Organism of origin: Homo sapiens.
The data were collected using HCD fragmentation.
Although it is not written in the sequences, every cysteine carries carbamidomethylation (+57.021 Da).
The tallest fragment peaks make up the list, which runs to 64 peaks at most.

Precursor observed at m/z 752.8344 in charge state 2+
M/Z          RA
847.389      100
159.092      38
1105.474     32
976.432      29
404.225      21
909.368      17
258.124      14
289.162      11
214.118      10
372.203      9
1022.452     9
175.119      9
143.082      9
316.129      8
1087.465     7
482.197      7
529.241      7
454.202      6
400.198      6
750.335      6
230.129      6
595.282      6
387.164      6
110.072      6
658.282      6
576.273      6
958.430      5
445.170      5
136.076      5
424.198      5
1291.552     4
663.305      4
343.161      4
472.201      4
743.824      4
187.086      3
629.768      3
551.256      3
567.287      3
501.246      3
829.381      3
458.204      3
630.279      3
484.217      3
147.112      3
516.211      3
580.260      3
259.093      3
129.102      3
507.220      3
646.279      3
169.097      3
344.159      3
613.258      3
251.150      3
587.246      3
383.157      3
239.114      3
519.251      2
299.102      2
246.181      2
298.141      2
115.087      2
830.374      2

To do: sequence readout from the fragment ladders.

Precursor: m/z 752.8344; charge: 2+; neutral mass: 1503.654 Da.

y series, read from the C-terminus, starting from water plus a proton (19.018):
y1 175.119: +156.101 = R
y ion 404.225: +229.106 = maybe Q + T; order not shown
y ion 519.251: +115.026 = possibly D
y ion 576.273: +57.022 = G
y ion 663.305: +87.032 = S
y ion 750.335: +87.030 = S
y ion 847.389: +97.054 = P
y ion 976.432: +129.043 = E
y ion 1105.474: +129.042 = E
y ion 1291.552: +186.078 = W
Step from the final y ion to the whole peptide (MH+): 213.11 = maybe G + R, or N + V; order not shown

b ions: N-terminus first, starting mass one proton (1.007):
b2 143.082: +142.075 = possibly A + A
b3 214.118: +71.036 = A
b4 400.198: +186.080 = W
b5 529.241: +129.043 = E
b6 658.282: +129.041 = E

Reading, N- to C-terminus: (142.075 Da)AWEEPSSG(115.026 Da)(229.106 Da)R (unresolved stretches are given as masses).

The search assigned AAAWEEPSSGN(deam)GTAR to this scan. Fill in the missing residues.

Gap 142.075 -> AA (142.074)
Gap 115.026 -> N(deam) (115.027)
Gap 229.106 -> GTA (229.106)
Total: 1503.659 Da calculated, 1503.654 Da from the precursor.

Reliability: 0.99
Fragment assignments: 175.119 (y1); 404.225 (y4); 519.251 (y5); 576.273 (y6); 663.305 (y7); 750.335 (y8); 847.389 (y9); 424.198 (y9(2+)); 976.432 (y10); 1105.474 (y11); 1291.552 (y12); 646.279 (y12(2+)); 143.082 (b2); 214.118 (b3); 400.198 (b4); 529.241 (b5); 658.282 (b6); 501.246 (y5-H2O); 829.381 (y9-H2O); 958.430 (y10-H2O); 1087.465 (y11-H2O); 115.087 (a2); 372.203 (a4); 743.824 (parent-H2O(2+)); 230.129 (int AW-CO); 258.124 (int AW); 259.093 (int EE); 316.129 (int WE); 387.164 (int AWE); 445.170 (int WEE); 458.204 (int AAWE); 516.211 (int AWEE); 159.092 (imm. W)